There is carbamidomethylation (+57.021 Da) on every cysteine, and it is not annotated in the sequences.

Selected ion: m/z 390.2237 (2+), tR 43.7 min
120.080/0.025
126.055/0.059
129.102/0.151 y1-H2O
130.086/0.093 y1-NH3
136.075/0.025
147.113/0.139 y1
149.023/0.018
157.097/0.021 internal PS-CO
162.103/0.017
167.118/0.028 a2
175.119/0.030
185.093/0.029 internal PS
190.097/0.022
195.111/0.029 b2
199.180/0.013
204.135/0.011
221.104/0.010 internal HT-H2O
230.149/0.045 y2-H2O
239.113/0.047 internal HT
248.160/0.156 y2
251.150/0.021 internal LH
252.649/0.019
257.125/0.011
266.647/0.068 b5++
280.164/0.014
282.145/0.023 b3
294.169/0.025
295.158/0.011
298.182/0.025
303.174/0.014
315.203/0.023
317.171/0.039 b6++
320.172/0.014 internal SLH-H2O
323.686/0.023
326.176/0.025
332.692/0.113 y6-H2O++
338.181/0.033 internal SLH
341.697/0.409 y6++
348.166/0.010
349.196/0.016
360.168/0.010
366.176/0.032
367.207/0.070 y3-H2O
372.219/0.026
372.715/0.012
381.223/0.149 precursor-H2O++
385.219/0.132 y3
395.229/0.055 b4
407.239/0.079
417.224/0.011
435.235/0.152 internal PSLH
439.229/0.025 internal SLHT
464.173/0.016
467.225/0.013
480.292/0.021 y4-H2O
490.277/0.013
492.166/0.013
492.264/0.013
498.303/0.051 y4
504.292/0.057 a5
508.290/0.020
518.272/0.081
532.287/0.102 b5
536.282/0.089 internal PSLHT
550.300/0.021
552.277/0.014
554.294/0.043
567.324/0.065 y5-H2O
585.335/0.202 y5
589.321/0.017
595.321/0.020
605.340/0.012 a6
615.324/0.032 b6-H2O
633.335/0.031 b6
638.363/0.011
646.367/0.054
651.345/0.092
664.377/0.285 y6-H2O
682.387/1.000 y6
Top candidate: PPSLHTK
Conf.: 99%
PTMs: none
Calculated monoisotopic mass: 778.4337 Da
Precursor error: -1.1 ppm
Explained intensity: 79%
Precursor neutral mass: 778.433 Da

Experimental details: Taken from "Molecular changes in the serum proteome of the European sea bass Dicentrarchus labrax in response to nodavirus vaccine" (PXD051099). Sampled organism(s): Dicentrarchus labrax. Conditions of this sample: material: blood serum. Digestion of the proteins employed trypsin. Instrument | Orbitrap Exploris 480.